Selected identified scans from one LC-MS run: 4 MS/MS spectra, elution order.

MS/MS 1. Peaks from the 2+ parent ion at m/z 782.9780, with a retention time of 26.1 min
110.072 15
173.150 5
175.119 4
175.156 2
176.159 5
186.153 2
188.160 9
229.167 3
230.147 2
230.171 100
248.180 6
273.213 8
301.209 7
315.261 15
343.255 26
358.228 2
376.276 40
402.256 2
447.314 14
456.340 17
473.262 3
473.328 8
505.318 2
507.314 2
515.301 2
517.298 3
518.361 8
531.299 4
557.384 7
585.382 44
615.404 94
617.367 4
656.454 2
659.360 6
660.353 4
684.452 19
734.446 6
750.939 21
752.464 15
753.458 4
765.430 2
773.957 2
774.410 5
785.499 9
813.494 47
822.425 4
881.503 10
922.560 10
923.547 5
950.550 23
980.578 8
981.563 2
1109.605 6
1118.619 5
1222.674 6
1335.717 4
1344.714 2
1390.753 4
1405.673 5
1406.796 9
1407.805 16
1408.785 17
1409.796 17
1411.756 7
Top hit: [TMT6plex]-LLEVEHPAAK[TMT6plex]
Assignment confidence: 0.99
Annotated peaks: 110.072 [immonium H] | 230.171 [intact tag] | 315.261 [a1] | 343.255 [b1] | 376.276 [y1] | 447.314 [y2] | 456.340 [b2] | 515.301 [b7-H2O²⁺] | 557.384 [a3] | 585.382 [b3] | 615.404 [y4] | 656.454 [a4] | 684.452 [b4] | 752.464 [y5] | 785.499 [a5] | 813.494 [b5] | 881.503 [y6] | 922.560 [a6] | 950.550 [b6] | 980.578 [y7] | 1109.605 [y8]

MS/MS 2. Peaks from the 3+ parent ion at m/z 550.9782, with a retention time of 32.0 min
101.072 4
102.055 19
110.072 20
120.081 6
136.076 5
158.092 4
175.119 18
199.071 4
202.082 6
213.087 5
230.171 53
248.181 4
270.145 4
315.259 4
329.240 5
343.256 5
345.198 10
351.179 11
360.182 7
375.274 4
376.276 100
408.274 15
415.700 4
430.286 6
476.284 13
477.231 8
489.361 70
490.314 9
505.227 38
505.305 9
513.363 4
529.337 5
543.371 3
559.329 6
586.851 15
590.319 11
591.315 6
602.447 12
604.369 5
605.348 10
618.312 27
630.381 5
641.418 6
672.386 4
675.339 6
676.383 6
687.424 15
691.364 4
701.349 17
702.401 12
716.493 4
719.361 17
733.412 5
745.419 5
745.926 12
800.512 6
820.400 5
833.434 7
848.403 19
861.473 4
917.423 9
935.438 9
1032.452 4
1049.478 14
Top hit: [TMT6plex]-DC[Carbamidomethyl]LTESNLIK[TMT6plex]
Assignment confidence: 0.99
Annotated peaks: 102.055 [immonium E] | 202.082 [internal-SN] | 230.171 [intact tag] | 345.198 [b1] | 376.276 [y1] | 477.231 [a2] | 489.361 [y2] | 505.227 [b2] | 590.319 [a3] | 602.447 [y3] | 618.312 [b3] | 691.364 [a4] | 701.349 [b4-H2O] | 716.493 [y4] | 719.361 [b4] | 848.403 [b5] | 917.423 [b6-H2O] | 935.438 [b6] | 1032.452 [b7-NH3] | 1049.478 [b7]

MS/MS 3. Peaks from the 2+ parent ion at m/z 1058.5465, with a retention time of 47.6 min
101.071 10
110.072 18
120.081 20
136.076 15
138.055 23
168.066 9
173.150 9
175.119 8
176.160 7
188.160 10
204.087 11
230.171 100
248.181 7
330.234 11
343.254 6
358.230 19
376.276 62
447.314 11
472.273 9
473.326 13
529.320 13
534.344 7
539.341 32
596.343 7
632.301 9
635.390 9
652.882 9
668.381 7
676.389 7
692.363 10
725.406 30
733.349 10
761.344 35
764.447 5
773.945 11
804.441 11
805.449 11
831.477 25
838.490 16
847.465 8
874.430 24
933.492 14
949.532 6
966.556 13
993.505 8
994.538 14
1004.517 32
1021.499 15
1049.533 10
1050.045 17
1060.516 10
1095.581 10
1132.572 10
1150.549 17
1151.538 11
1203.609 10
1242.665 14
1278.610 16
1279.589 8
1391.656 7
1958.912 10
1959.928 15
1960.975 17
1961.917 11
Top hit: [TMT6plex]-QNC[Carbamidomethyl]ELFEQLGEYK[TMT6plex]
Assignment confidence: 0.99
Annotated peaks: 101.071 [immonium Q] | 120.081 [immonium F] | 136.076 [immonium Y] | 230.171 [intact tag] | 330.234 [a1] | 358.230 [b1] | 376.276 [y1] | 472.273 [b2] | 539.341 [y2] | 632.301 [b3] | 668.381 [y3] | 725.406 [y4] | 733.349 [a4] | 761.344 [b4] | 838.490 [y5] | 874.430 [b5] | 949.532 [y6-NH3] | 966.556 [y6] | 993.505 [a6] | 1021.499 [b6] | 1049.533 [precursor-H2O²⁺] | 1050.045 [precursor-NH3²⁺] | 1095.581 [y7] | 1150.549 [b7] | 1242.665 [y8] | 1278.610 [b8]

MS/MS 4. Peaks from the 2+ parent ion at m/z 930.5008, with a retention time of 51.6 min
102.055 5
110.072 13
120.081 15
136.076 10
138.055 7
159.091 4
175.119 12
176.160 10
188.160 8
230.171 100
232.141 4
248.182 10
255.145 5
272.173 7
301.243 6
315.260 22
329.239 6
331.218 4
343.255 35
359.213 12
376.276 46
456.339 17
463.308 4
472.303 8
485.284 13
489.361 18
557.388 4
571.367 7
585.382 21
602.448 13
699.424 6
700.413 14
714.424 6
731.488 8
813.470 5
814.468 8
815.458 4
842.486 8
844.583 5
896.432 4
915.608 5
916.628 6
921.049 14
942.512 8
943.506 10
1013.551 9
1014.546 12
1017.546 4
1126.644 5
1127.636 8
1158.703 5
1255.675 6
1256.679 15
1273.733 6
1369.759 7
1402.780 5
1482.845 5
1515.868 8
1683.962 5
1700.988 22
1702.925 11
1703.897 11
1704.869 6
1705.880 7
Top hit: [TMT6plex]-ELLEQISAFDNVPR
Assignment confidence: 0.90
Annotated peaks: 102.055 [immonium E] | 120.081 [immonium F] | 175.119 [y1] | 230.171 [intact tag] | 255.145 [y2-NH3] | 272.173 [y2] | 331.218 [a1] | 359.213 [b1] | 472.303 [b2] | 485.284 [y4] | 557.388 [a3] | 585.382 [b3] | 714.424 [b4] | 842.486 [b5]

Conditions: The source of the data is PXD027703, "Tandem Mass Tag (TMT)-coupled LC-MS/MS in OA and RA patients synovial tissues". This sample is of Homo sapiens origin. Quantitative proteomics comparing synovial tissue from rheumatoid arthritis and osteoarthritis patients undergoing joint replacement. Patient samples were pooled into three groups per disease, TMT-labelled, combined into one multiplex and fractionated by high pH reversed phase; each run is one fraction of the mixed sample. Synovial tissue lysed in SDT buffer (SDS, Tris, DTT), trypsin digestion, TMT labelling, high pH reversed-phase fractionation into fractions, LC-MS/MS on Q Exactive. Sample conditions: run type: fraction series; material: synovial tissue; mixed groups: rheumatoid arthritis pools and osteoarthritis pools; extract: high pH reversed-phase peptide fraction. Protein cleavage by trypsin. MS instrument: Q Exactive | fragmentation: HCD.